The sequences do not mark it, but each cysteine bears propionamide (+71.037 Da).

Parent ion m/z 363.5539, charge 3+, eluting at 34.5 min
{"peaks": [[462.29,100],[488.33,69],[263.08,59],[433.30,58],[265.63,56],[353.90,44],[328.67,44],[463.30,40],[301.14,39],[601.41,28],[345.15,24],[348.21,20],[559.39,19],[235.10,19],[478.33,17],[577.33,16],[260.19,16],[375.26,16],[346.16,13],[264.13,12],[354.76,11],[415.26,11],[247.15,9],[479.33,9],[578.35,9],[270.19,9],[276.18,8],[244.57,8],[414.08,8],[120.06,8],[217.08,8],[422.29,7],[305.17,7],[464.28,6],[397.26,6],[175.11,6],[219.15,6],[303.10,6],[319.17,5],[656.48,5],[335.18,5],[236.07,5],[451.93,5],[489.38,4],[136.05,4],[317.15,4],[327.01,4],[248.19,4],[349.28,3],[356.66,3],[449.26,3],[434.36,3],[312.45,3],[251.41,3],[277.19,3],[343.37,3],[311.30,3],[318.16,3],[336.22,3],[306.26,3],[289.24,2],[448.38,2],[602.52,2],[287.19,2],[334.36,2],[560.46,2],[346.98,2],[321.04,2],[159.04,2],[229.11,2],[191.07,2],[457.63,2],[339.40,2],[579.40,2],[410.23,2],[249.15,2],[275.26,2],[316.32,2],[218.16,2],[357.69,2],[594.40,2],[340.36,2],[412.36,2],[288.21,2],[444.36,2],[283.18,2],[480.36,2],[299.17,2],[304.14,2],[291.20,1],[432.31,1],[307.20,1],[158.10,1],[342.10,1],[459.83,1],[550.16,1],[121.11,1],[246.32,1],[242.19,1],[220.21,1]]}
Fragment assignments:
260.19 y2 +IK
375.26 y3 +D
488.33 y4 +I
244.57 y4(2+)
559.39 y5 +A
656.48 y6 +P
328.67 y6(2+)
270.19 b2 +RI
433.30 b3 +Y
265.63 b4(2+) +P
601.41 b5 +A
301.14 b5(2+)
415.26 b7(2+) or b3-18
136.05 Y immonium
434.36 b3 isotope
489.38 y4 isotope
560.46 y5 isotope
602.52 b5 isotope
Potential peptides:
* RIYPAIDIK, confident, 99%
Modified residues: none
Elemental formula: C51H85N13O13
Calculated monoisotopic mass: 1087.6390 Da
Precursor mass error: +0.8 ppm
Intensity explained: 39%
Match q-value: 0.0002
Order not fixed by the main ion series: R1-I2, I8-K9

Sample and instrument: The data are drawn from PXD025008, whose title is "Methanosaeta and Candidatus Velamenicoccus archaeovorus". The sample: run type: fraction series; organism: Methanosaeta and Candidatus Velamenicoccus archaeovorus (enrichment culture); material: cells; medium: methanogenic medium with limonene as carbon source; extract: 10 000 S pellet (10kS cells); fraction: gel slice 02. Proteolysis was carried out with trypsin. Instrument used: LTQ Orbitrap Velos. Fragmentation used: CID. Fragment tolerance: 0.5 m/z.